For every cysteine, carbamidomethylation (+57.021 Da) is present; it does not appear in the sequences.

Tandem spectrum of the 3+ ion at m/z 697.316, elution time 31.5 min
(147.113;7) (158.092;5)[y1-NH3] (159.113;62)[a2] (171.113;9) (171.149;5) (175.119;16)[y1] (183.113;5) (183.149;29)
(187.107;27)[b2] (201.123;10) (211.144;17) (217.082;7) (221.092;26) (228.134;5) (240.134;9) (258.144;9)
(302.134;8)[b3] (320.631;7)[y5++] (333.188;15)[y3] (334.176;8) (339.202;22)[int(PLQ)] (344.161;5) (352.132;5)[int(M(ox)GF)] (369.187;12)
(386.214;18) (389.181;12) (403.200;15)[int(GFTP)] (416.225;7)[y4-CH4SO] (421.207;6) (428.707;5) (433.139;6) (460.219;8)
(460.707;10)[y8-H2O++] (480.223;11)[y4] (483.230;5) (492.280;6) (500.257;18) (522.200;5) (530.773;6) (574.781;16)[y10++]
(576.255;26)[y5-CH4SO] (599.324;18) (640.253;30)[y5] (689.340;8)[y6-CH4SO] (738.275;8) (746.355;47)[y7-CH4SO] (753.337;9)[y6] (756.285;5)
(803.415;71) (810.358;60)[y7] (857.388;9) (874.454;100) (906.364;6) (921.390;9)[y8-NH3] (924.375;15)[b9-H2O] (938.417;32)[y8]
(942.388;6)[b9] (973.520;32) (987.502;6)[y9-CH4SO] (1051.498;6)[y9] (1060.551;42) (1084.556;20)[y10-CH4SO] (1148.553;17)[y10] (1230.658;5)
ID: SVDTSM(ox)GFTPLQGLCM(ox)GTR
Certainty: 99%
PTMs: oxidation on M6 and oxidation on M16
Chemical formula: C85H140N24O31S3
Explained intensity: 48%
Protein match: Acetate kinase (ackA, O52594)
Protein's organism: Acetivibrio thermocellus
Residues the ladder does not order: S1-V2, T4-T9, G17-T18

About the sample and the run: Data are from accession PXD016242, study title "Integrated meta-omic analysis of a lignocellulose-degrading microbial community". Recorded for this sample: organism: SEM1b microbial consortium (Ruminiclostridium thermocellum, Coprothermobacter proteolyticus, Methanothermobacter thermautotrophicus and others); material: cells from culture; medium: spruce cellulose medium; time: 13 h. Digestion: trypsin. Spectra from Q Exactive, fragmentation method HCD.